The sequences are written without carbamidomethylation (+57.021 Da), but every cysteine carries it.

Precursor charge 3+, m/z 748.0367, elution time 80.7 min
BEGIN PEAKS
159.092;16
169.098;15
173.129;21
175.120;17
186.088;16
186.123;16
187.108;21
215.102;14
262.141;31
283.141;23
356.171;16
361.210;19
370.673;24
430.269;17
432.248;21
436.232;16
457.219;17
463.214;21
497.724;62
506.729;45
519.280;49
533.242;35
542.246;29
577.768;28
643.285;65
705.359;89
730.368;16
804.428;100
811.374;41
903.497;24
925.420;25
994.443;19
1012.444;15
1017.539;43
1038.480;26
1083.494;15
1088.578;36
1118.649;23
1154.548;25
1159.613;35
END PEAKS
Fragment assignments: y2 +DK (262.14), y3 +V (361.21), y4 +A (432.25), y5 +S (519.28), y6 +W (705.36), y7 +V (804.43), y8 +V (903.50), y9 +N (1017.54), y10 +A (1088.58), y11 +A (1159.61), b3 +FAH (356.17), b4 +T (457.22), b6 +GE (643.29), b7^2+ +P (370.67), b8 +A (811.37), b9 +N (925.42), b9^2+ (463.21), b10 +S (1012.44), b10^2+ (506.73), b11 +A (1083.49), b11^2+ (542.25), b12^2+ +A (577.77), b10-H2O (994.44), b10-H2O^2+ (497.72), b11-H2O^2+ (533.24), int(PA) (169.10), int(AN) (186.09), int(VD-CO) (187.11), int(VD) (215.10), int(PAN) (283.14), Imm-W (159.09)
Best hit: FAHTGEPANSAAANVVWSAVDK, confident, 99%
Modifications: none
Elemental formula: C99H148N28O32
Calculated mass: 2241.0814 Da
Mass error: +3.0 ppm
Explained intensity: 85%
Bond coverage: 17 of 21
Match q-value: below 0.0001
Species: Bombyx mori

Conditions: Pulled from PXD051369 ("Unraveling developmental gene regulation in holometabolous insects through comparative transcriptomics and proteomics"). In terms of species, the sample is from Bombyx mori. Recorded for this sample: material: whole animal; time: pupa, day 3 post-pupation; stage: pupa. Digest: trypsin. Fragmentation by HCD; spectra measured on Orbitrap Exploris 480.